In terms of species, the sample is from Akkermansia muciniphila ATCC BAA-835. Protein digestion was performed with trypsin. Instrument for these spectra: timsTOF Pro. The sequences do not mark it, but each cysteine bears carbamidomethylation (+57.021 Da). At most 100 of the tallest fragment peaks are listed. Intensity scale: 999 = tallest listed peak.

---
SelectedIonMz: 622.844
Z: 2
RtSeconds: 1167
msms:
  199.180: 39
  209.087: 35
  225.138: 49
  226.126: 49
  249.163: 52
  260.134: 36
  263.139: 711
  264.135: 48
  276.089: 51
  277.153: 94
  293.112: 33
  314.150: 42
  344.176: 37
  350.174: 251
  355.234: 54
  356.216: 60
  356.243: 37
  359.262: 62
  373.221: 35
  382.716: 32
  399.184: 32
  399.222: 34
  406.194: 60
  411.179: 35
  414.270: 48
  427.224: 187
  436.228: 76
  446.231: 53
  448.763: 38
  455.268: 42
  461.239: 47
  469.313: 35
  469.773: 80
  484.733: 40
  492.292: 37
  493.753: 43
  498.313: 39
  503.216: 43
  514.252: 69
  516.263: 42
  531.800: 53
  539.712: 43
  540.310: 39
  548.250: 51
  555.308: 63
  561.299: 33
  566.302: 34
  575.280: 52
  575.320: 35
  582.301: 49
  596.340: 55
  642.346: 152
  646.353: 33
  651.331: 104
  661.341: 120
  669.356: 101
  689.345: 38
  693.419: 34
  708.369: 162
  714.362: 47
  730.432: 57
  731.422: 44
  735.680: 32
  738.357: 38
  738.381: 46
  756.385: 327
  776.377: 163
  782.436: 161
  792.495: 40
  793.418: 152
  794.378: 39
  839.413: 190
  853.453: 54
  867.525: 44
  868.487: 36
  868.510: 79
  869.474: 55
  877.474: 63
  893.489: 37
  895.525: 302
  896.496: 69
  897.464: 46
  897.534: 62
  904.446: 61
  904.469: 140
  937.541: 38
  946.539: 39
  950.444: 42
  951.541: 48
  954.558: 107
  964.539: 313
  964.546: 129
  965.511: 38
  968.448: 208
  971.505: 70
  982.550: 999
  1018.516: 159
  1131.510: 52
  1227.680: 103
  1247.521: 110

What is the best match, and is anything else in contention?
LLNKPTDLSPF - 99%

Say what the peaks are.
* 982.550 = b9
* 263.139 = y2
* 895.525 = b8
* 350.174 = y3
* 776.377 = y7
* 782.436 = b7
* 1018.516 = y9
* 904.469 = y8
* 964.546 = b9-H2O
* 954.558 = a9
* 514.252 = int PTDLS
* 531.800 = b10-NH3++
* 867.525 = a8
* 199.180 = a2
* 540.310 = b10++
* 965.511 = b9-NH3
* 469.313 = b4
* 566.302 = y10++
* 382.716 = b7-H2O++